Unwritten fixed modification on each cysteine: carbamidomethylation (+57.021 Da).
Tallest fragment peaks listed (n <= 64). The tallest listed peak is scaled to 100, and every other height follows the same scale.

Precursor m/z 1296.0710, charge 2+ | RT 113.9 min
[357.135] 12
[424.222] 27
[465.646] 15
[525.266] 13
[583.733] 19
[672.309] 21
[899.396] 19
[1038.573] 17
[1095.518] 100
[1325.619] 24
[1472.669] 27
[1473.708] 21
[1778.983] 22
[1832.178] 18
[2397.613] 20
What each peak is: 424.222 y3 +YNK, 899.396 y7, 1095.518 y9 +PV, 1325.619 y11 +TE, 1472.669 y12 +F, 672.309 internal PVSCEV
Proposed peptide: YETNVDYSFFTEPVSCEVYNK
Chance of being right: 90%
Modifications: only the fixed ones; Theoretical neutral mass: 2590.1210 Da; Bonds covered: 5 of 20; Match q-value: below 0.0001; Species: Mus musculus; Order not shown by the fragments: Y1-F9, T11-E12, P13-V14, S15-V18, Y19-K21

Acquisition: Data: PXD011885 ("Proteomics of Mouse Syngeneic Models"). The sample comes from Mus musculus. Peptides were generated by digestion with trypsin. Instrument and fragmentation method: Q Exactive, HCD.